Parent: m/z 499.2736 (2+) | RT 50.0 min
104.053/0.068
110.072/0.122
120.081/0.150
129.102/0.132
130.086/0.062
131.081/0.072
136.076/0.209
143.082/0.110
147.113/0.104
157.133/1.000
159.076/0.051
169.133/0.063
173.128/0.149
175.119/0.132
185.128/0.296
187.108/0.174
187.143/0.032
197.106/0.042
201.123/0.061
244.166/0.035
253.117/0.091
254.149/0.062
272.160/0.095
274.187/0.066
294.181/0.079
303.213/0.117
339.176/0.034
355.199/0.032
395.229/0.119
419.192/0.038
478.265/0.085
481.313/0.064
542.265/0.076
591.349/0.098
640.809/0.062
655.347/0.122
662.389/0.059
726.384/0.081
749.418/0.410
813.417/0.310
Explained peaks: 147.113 -> y1 +K, 294.181 -> y2 +F, 395.229 -> y3 +T, 542.265 -> y4 +M[Oxidation], 655.347 -> y5 +L, 726.384 -> y6 +A, 813.417 -> y7 +S, 185.128 -> b2 +AL, 272.160 -> b3 +S, 129.102 -> y1-H2O, 130.086 -> y1-NH3, 478.265 -> y4-CH4SO, 591.349 -> y5-CH4SO, 662.389 -> y6-CH4SO, 749.418 -> y7-CH4SO, 254.149 -> b3-H2O, 157.133 -> a2, 244.166 -> a3, 131.081 -> int(SA-CO), 159.076 -> int(SA), 173.128 -> int(LS-CO), 201.123 -> int(LS), 419.192 -> int(SALM[Oxidation]), 104.053 -> immonium M, 120.081 -> immonium F
Best hit: ALSALM[Oxidation]TFK (very high, 99%)
PTMs: oxidation on M6 | Molecular formula: C45H76N10O13S | Monoisotopic mass: 996.5314 Da | Mass error: +1.2 ppm | Share of listed intensity explained: 74% | Bonds covered: 7 of 8 | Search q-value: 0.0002 | Taxon: Drosophila melanogaster | Observed mass: 996.533 Da | Residues the ladder does not order: A1-L2

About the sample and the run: Organism of origin: Drosophila melanogaster. Cleaved with trypsin. Fragmentation was carried out by HCD, with Q Exactive as the instrument.